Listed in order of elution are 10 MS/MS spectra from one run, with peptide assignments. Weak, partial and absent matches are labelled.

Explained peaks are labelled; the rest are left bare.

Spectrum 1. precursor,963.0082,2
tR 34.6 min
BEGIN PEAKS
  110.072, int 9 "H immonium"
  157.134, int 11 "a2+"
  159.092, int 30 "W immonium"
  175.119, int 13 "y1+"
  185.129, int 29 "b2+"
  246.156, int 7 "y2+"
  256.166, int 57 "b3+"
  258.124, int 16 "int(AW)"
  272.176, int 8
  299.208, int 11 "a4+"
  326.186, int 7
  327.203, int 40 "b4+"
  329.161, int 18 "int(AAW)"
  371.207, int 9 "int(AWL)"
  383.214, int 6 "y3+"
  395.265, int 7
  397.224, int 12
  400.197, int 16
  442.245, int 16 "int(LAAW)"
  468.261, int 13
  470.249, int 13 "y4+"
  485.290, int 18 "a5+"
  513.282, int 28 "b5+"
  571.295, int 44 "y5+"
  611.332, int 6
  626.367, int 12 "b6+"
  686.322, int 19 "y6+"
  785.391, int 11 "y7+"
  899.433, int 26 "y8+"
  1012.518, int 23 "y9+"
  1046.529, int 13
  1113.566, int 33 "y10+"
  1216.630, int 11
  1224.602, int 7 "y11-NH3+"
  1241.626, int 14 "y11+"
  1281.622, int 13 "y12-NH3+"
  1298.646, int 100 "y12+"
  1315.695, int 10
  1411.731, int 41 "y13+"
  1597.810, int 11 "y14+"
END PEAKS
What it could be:
1. ALAAWLGQTLNVDTSHAR at M+1, firm, 99%

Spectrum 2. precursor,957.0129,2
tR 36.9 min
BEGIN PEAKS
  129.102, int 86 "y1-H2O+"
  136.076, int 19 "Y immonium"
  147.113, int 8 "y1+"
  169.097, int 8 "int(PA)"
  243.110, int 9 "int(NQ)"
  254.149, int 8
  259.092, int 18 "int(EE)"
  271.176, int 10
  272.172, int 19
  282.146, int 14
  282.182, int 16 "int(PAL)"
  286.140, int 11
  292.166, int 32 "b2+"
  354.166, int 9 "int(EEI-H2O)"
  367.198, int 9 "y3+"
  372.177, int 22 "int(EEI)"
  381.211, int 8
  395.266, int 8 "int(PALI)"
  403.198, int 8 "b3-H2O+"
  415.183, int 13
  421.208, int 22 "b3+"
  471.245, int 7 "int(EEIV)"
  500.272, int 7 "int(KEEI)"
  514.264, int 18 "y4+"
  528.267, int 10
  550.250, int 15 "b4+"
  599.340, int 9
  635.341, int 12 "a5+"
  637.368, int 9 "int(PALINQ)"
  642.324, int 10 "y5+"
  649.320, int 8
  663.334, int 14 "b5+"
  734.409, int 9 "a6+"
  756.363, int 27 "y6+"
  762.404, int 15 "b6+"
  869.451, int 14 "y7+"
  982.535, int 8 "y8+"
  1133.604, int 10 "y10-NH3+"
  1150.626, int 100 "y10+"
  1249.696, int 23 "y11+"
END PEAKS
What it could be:
1. YKEEIVPALINQFGYK at M+1, firm, 99%

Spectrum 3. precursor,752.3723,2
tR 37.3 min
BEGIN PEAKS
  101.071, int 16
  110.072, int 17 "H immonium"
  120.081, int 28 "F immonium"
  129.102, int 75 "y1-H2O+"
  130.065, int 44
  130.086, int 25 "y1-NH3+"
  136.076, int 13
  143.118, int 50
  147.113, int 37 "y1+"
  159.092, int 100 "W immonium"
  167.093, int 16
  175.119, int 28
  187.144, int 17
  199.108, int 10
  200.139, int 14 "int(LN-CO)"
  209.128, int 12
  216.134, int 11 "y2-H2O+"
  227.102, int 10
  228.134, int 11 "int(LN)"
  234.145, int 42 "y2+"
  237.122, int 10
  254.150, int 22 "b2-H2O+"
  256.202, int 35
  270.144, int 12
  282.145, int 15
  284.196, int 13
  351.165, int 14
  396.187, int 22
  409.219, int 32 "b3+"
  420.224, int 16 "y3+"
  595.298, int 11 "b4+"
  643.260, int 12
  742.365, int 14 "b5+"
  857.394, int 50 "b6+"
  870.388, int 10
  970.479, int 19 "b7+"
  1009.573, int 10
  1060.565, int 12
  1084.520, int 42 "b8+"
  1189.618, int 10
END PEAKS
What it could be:
1. (+57.02)-TIHWFDLNWSK, tentative, 60%
2. TIH(+57.02)WFDLNWSK, speculative, 10%

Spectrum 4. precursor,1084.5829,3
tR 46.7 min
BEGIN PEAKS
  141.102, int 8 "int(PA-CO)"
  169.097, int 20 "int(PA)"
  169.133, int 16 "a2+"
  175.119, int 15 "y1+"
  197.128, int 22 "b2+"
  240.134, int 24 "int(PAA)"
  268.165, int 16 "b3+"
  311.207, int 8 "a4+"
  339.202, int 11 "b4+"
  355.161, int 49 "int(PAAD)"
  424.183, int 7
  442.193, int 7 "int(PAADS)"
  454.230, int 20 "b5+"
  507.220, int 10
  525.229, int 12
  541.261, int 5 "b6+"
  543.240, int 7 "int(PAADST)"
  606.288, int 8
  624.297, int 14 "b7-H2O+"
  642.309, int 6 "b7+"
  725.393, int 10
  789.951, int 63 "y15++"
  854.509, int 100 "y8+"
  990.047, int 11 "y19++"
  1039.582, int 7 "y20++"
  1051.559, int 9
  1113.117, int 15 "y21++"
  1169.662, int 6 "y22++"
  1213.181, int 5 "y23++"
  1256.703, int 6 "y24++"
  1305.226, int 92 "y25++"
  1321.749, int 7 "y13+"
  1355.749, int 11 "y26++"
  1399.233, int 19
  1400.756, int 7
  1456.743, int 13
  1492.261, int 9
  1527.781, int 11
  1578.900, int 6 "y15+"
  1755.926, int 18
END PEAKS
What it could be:
1. VPAADSTPSSIFVTAIDTRPLAADPAVVIAER at M+1, firm, 98%

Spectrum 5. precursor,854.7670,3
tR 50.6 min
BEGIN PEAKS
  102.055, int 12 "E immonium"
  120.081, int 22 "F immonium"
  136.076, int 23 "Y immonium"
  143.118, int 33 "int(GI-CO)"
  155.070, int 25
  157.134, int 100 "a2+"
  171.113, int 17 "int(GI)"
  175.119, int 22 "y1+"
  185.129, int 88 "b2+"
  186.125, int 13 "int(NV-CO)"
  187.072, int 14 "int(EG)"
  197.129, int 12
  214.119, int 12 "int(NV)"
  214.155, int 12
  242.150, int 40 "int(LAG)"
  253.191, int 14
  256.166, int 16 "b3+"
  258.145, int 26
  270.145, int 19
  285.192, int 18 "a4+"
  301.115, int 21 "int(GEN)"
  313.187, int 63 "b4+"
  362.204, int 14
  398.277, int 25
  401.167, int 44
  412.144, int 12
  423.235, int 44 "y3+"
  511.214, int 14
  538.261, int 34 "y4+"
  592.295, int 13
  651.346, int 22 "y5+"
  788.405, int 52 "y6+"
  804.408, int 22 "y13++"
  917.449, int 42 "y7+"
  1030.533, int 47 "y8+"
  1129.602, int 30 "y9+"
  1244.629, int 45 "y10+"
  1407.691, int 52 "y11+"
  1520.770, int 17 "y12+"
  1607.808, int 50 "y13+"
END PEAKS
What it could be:
1. ALAGIEGENVSLYDVLEHIDFTR at M+1, firm, 98%

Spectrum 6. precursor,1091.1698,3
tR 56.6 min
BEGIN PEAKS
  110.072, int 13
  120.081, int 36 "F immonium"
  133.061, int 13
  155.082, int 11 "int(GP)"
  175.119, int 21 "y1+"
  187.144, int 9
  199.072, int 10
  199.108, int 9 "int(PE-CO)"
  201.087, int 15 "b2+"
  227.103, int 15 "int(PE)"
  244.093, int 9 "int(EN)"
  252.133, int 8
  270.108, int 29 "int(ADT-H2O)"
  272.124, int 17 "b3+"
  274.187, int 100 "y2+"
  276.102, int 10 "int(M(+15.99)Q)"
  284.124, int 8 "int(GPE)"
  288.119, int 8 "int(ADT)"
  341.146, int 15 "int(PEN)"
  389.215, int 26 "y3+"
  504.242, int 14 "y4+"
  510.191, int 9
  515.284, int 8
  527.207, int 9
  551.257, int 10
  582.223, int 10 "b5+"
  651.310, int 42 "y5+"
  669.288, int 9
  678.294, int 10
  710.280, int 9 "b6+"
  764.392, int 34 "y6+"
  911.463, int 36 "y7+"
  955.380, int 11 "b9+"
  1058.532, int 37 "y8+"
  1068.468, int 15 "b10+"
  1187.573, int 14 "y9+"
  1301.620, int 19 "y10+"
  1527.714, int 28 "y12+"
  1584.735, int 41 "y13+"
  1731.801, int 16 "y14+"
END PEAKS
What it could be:
1. AEAYM(+15.99)QSTGIADTALFGPENEFFIFDDVR at M+1, firm, 99%

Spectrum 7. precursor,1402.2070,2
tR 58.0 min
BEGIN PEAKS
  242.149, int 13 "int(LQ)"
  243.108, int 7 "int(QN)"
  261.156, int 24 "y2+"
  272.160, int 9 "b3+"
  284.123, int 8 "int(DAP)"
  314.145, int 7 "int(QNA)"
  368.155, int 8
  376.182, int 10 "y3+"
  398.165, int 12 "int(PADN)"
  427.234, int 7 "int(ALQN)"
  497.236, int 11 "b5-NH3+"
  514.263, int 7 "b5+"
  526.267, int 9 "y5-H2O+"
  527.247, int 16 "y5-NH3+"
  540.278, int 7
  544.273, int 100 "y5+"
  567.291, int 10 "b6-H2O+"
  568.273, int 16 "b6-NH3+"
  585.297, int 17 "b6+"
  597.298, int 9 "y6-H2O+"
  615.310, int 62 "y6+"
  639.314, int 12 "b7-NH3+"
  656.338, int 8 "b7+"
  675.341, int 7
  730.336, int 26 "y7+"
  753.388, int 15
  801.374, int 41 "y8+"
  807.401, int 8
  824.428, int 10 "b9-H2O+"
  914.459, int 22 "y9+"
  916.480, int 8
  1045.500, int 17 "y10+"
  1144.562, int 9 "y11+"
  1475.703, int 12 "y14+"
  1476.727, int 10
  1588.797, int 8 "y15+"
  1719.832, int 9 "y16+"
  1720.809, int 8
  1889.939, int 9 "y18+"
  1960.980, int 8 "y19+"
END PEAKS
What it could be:
1. SALQNAASVAGLMITTEVMIADAPADNK at M+1, firm, 99%

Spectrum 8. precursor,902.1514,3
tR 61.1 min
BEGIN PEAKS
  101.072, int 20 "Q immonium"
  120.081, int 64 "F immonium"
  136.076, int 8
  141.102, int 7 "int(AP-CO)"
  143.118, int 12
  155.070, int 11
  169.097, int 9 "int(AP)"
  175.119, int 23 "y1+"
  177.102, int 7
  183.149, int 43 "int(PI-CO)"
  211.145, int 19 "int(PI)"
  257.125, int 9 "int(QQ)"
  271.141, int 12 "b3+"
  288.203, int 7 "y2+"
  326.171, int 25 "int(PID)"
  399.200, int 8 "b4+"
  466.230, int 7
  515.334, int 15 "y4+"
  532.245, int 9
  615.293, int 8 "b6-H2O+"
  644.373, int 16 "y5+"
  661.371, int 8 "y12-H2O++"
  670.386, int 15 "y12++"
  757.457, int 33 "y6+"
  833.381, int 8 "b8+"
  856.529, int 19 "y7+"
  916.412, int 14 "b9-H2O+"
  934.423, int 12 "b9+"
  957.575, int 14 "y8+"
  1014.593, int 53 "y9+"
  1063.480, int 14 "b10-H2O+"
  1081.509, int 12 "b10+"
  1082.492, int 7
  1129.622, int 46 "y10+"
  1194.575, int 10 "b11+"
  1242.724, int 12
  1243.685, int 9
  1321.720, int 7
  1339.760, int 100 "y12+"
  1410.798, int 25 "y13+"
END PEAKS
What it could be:
1. AAQQSFAETFLVAPIDGTVLENILR at M+1, firm, 99%

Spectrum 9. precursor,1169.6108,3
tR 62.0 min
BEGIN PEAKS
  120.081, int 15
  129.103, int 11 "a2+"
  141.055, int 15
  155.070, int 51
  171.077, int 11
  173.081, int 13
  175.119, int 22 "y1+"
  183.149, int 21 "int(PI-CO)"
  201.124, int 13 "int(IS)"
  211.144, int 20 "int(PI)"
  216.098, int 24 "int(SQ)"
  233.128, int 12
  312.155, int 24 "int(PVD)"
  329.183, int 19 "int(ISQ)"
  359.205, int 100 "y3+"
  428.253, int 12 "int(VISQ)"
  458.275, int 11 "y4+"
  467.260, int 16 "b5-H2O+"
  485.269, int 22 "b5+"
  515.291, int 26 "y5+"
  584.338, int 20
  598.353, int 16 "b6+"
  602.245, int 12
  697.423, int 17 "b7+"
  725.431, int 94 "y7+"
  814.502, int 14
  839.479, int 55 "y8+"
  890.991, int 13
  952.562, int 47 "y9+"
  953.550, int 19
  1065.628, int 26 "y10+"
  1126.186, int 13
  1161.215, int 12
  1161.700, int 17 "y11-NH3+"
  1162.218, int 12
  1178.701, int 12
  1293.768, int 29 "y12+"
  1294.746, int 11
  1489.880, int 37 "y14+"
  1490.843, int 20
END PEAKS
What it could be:
1. GVISQIVPIEDM(+15.99)PYTADGNPVDILLNPLGVPSR at M+1, fair, 70%
2. GVISQIVPIEDM(+15.99)PYTADGN(+0.98)PVDILLNPLGVPSR, speculative, 20%

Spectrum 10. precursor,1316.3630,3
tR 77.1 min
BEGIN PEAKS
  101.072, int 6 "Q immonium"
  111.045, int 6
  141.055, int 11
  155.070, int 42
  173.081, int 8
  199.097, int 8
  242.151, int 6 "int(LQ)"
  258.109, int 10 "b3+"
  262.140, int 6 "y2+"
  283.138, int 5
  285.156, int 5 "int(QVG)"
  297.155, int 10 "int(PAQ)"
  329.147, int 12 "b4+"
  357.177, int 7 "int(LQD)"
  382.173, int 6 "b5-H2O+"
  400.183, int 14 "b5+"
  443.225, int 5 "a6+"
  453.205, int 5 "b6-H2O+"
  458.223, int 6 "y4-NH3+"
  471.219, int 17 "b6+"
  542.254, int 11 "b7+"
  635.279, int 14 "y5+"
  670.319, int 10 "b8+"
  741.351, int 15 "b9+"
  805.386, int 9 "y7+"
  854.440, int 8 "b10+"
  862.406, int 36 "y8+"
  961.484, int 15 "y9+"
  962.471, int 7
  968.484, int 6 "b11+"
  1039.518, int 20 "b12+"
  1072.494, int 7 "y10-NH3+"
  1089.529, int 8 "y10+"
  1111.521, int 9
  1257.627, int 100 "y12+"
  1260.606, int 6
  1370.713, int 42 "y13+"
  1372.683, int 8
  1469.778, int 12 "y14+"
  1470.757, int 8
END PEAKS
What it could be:
1. ADAAAAAQALNALATALAAQTLQDLQVLPAQVGGLC(+57.02)NVDK at M+1, good, 90%

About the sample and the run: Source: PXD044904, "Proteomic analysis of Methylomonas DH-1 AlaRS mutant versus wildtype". The biological material was derived from Methylomonas sp. The study asks why a single-point mutation (L219M) in alanyl-tRNA synthetase raises lactate tolerance in the methanotroph Methylomonas sp. DH-1. Whole-cell proteomes of strains carrying wild-type AlaRS or AlaRS L219M were compared under normal growth and lactate stress. Experimental condition: strain: DH-1; material: cells; medium: nitrate mineral salts medium with 20% methane. Digest: trypsin. Fragmentation was carried out by HCD, with Q Exactive Plus as the instrument.